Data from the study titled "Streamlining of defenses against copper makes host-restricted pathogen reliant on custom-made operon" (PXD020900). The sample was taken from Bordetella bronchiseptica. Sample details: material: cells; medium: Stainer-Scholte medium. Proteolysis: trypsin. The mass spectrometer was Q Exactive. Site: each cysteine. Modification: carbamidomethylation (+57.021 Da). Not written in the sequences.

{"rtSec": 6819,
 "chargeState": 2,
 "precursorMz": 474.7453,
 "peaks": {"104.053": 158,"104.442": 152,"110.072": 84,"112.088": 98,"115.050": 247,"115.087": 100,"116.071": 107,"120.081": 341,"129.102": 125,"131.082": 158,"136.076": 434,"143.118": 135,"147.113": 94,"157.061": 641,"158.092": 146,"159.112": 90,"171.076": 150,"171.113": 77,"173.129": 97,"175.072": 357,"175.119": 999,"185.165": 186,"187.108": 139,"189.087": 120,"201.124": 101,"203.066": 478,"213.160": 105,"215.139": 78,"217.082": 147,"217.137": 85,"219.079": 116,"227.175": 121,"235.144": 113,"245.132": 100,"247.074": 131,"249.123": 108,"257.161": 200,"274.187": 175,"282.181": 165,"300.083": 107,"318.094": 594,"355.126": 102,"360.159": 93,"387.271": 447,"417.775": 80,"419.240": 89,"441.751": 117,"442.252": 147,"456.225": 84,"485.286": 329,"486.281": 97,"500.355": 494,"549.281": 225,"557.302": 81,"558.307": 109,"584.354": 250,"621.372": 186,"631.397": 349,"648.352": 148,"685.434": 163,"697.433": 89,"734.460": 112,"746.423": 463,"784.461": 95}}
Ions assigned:
175.12: y1
274.19: y2
387.27: y3
500.36: y4
631.40: y5
746.42: y6
203.07: b2
318.09: b3
158.09: y1-NH3
257.16: y2-NH3
300.08: b3-H2O
175.07: a2
360.16: internal DML
104.05: imm. M
112.09: imm. R-NH3
Likeliest peptide: SDDMLIVR
Est. probability: 99%
Modifications: none | Intensity explained: 41% | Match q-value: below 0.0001 | Observed mass: 947.476 Da | Order not fixed by the main ion series: S1-D2